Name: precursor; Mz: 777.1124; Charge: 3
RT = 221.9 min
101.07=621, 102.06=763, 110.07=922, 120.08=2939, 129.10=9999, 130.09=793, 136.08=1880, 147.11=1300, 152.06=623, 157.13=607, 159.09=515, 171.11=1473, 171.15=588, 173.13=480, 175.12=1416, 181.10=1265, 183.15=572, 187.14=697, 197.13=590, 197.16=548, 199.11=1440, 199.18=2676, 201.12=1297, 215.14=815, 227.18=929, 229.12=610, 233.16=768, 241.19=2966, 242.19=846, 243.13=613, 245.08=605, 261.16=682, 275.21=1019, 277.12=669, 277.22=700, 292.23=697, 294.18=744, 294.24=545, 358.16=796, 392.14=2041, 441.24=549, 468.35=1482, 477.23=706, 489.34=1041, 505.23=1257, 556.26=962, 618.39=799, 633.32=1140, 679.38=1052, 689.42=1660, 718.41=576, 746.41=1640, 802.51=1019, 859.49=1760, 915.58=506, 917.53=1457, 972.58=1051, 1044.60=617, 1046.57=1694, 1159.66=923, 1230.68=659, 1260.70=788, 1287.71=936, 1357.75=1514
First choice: LIKIFEDIPTLEDLAETLKK (0.99)
Modified residues: none; Elemental formula: C108H181N23O33; Calculated monoisotopic mass: 2328.3192 Da; Mass error: -1.6 ppm; Explained intensity: 54%; Order not shown by the fragments: K3-I4, F5-D7, A15-E16, T17-L18
What each peak is:
imm. E	102.06
imm. F	120.08
y1-H2O	129.10
y1-NH3	130.09
y1	147.11
a2	199.18
b2	227.18
y2	275.21
EDI internal	358.16
FED internal	392.14
b4	468.35
y4	489.34
IFED internal	505.23
PTLED internal	556.26
y12²⁺	679.38
y6	689.42
y7	802.51
b7	859.49
y8	917.53
b8	972.58
y9	1046.57
y10	1159.66
y11	1260.70
y12	1357.75

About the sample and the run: The sample was sourced from Homo sapiens. Recorded for this sample: material: peripheral blood mononuclear cells; treatment: inflammatory stimulation; extract: nuclear proteins; method: Q Exactive LC-MS/MS. Digestion of the proteins employed trypsin. For these spectra the fragmentation method was HCD.